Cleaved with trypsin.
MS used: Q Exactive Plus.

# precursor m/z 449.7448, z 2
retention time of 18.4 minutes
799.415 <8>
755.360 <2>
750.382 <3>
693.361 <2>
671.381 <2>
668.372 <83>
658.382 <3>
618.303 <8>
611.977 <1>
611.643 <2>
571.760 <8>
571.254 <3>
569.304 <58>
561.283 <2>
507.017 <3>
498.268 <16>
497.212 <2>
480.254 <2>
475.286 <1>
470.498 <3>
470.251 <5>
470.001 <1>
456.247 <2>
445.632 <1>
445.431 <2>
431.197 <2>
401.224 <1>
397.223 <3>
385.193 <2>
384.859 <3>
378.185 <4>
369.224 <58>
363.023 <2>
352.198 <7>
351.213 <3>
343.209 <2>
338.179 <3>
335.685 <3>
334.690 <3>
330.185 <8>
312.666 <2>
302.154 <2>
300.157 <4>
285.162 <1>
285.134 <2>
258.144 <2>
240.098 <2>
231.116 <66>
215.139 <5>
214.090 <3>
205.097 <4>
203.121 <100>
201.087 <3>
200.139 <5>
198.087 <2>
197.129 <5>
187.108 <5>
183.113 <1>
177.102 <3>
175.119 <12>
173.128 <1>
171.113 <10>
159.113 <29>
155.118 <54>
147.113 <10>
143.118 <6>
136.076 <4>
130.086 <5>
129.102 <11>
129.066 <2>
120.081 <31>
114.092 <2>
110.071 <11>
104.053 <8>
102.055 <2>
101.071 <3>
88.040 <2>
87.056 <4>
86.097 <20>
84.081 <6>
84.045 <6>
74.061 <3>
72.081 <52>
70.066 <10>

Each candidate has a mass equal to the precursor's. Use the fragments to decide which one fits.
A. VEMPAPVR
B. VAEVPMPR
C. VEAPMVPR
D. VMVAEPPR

Answer: D
Matched fragment ions of the b and y series: 3 for A, 4 for B, 4 for C and 10 for D.

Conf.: firm
Peak identities: 70.066 -> P immonium; 72.081 -> V immonium; 84.045 -> E-H2O immonium; 102.055 -> E immonium; 104.053 -> M immonium; 143.118 -> internal VA-CO; 171.113 -> internal VA; 175.119 -> y1; 201.087 -> internal AE; 203.121 -> a2; 231.116 -> b2; 300.157 -> internal VAE; 302.154 -> internal MVA; 330.185 -> b3; 334.690 -> y6 2+; 351.213 -> y3-H2O; 352.198 -> y3-NH3; 369.224 -> y3; 401.224 -> b4; 431.197 -> internal MVAE; 480.254 -> y4-H2O; 498.268 -> y4; 569.304 -> y5; 668.372 -> y6; 799.415 -> y7